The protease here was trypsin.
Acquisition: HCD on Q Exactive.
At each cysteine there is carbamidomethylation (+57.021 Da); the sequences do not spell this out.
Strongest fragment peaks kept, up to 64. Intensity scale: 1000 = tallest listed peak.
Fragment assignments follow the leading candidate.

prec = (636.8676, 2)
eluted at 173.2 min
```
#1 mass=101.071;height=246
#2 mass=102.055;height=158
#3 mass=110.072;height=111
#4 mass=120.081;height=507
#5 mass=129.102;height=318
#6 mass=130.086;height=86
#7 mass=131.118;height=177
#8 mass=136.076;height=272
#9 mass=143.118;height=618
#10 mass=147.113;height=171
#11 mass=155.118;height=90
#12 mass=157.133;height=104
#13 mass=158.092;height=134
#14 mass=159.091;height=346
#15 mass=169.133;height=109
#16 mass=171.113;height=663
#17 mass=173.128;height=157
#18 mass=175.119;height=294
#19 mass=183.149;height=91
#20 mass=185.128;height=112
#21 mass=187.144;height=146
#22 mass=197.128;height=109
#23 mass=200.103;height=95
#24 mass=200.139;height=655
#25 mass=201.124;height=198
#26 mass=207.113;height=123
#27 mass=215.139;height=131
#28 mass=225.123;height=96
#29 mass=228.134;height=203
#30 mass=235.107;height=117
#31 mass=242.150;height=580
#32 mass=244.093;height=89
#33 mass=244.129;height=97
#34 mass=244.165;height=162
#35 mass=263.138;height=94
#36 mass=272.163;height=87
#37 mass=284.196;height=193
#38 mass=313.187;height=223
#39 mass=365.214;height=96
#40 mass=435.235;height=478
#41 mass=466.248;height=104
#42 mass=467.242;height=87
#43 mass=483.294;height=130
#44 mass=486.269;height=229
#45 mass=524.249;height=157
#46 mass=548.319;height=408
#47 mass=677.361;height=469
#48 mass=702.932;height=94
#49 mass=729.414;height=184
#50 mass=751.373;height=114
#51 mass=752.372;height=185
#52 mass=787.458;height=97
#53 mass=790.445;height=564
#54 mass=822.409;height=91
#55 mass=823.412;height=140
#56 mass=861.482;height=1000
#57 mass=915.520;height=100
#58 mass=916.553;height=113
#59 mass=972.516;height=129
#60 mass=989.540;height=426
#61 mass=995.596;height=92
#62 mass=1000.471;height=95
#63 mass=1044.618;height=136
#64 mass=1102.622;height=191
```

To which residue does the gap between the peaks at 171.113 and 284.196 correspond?
The distance between the peaks is 113.083, which fits the residue mass of leucine or isoleucine (L/I), 113.084.

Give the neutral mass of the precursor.
In daltons, 1271.721, from (m/z − 1.00728) × 2.

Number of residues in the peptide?
Number of residues: 11.

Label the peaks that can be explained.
{"y1 +R": 175.12, "y3 +PY": 435.24, "y4 +L": 548.32, "y5 +E": 677.36, "y6 +L": 790.45, "y7 +A": 861.48, "y8 +Q": 989.54, "y9 +L": 1102.62, "b2 +AV": 171.11, "b3 +L": 284.20, "b5 +QA": 483.29, "y1-NH3": 158.09, "y8-NH3": 972.52, "y8-H2O²⁺": 486.27, "a2": 143.12, "int AL-CO": 157.13, "int AL": 185.13, "int QA": 200.10, "int LQ": 242.15, "int LQA": 313.19, "immonium Q": 101.07, "immonium E": 102.06, "immonium Y": 136.08}

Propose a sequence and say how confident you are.
AVLQALELPYR
Confidence in the match: near certain, 99%
Lower-ranked matches: none

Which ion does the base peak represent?
The signal at m/z 861.482 corresponds to y7, namely the last 7 residues (ALELPYR), charge 1+.